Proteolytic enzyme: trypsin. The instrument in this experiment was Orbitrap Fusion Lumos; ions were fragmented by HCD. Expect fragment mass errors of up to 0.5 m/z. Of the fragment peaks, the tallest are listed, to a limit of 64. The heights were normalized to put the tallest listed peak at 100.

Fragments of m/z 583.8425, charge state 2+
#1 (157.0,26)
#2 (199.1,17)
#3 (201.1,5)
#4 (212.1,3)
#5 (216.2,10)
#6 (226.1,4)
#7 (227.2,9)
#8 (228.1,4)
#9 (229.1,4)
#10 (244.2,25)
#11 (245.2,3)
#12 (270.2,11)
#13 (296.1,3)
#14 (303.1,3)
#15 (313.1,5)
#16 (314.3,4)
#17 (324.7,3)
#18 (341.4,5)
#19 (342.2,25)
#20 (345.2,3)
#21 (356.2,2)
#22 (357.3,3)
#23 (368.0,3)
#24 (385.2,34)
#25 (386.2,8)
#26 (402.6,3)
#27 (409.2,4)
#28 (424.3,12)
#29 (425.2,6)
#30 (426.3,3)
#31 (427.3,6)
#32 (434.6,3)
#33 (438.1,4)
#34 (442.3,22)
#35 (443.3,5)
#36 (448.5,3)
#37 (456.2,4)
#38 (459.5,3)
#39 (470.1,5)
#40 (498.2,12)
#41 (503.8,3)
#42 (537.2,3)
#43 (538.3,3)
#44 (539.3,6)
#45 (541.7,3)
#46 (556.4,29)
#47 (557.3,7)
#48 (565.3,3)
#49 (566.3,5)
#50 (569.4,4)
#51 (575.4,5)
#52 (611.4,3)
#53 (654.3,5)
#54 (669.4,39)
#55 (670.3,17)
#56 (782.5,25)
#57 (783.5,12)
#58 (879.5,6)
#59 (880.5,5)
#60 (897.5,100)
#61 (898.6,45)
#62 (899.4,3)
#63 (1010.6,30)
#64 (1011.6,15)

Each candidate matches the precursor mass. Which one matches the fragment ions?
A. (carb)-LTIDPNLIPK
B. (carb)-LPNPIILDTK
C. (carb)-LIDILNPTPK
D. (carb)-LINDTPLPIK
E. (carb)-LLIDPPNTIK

C, sequence (carb)-LIDILNPTPK. Ion types: b and y; matched: 6 for A, 3 for B, 13 for C, 7 for D and 6 for E.

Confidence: 85%
Explained peaks: 244.2 [y(2) +PK], 345.2 [y(3) +T], 442.3 [y(4) +P], 556.4 [y(5) +N], 669.4 [y(6) +L], 782.5 [y(7) +I], 897.5 [y(8) +D], 1010.6 [y(9) +I], 157.0 [b(1) +(carb)-L], 270.2 [b(2) +I], 385.2 [b(3) +D], 498.2 [b(4) +I], 611.4 [b(5) +L], 226.1 [y(2)-H2O], 227.2 [y(2)-NH3], 424.3 [y(4)-H2O], 539.3 [y(5)-NH3], 879.5 [y(8)-H2O], 357.3 [a(3)], 386.2 [b(3) isotope], 443.3 [y(4) isotope], 557.3 [y(5) isotope], 670.3 [y(6) isotope], 783.5 [y(7) isotope], 898.6 [y(8) isotope], 1011.6 [y(9) isotope]